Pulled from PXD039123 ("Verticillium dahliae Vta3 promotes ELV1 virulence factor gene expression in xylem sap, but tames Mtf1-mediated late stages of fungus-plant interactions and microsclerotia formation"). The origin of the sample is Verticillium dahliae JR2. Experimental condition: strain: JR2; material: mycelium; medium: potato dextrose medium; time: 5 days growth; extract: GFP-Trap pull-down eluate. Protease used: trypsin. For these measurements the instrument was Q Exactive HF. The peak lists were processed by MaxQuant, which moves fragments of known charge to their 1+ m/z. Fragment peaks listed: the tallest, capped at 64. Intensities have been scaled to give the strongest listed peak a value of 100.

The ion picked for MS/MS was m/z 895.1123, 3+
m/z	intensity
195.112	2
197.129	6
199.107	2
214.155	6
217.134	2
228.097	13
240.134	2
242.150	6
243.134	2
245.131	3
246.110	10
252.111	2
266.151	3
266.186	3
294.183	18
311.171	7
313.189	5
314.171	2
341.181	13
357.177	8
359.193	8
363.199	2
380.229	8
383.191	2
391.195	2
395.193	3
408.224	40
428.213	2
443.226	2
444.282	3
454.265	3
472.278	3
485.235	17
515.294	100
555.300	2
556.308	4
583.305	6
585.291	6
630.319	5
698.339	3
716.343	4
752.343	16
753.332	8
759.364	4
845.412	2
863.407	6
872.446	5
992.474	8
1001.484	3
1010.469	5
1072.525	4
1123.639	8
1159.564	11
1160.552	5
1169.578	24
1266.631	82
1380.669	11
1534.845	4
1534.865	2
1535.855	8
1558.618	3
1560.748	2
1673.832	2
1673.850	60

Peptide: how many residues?
Length: 24 residues.

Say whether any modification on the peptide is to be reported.
No, none to report.

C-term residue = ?
The residue is arginine (R).

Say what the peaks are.
515.294 is y4 | 1266.631 is y11 | 1673.850 is y15 | 408.224 is PPVN internal | 1169.578 is y10 | 294.183 is PPV internal | 341.181 is b4-H2O | 228.097 is b3-H2O | 1380.669 is y12 | 246.110 is b3 | 359.193 is b4 | 992.474 is b9-H2O | 311.171 is PVN internal | 863.407 is b8 | 585.291 is y10++ | 583.305 is b6-H2O | 197.129 is PV internal | 1010.469 is b9 | 630.319 is y5 | 872.446 is y7 | 759.364 is y6 | 1072.525 is y9 | 716.343 is b7 | 1001.484 is y8 | 395.193 is PPAE internal | 454.265 is b5-H2O | 266.151 is PPA internal | 698.339 is b7-H2O | 472.278 is b5 | 444.282 is a5 | 428.213 is y7-NH3++ | 195.112 is PP internal | 845.412 is b8-H2O | 243.134 is LE internal | 314.171 is AEI internal

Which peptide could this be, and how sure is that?
TGSLLEDFFPPVNPPAEIEDPKDR, secure, 99%

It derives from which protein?
Calnexin (VDGE_04127, A0A444S2V6), residues 236 to 259 (shared; other genes: 1).

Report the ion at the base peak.
The peak at m/z 515.294 is y4: the last 4 residues (PKDR), charge 1+.

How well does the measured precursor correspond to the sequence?
The calculated m/z is 895.1132, so the error is -1.0 ppm.

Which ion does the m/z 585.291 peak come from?
At m/z 585.291: y10++, corresponding to the last 10 residues (PAEIEDPKDR), charge 2+.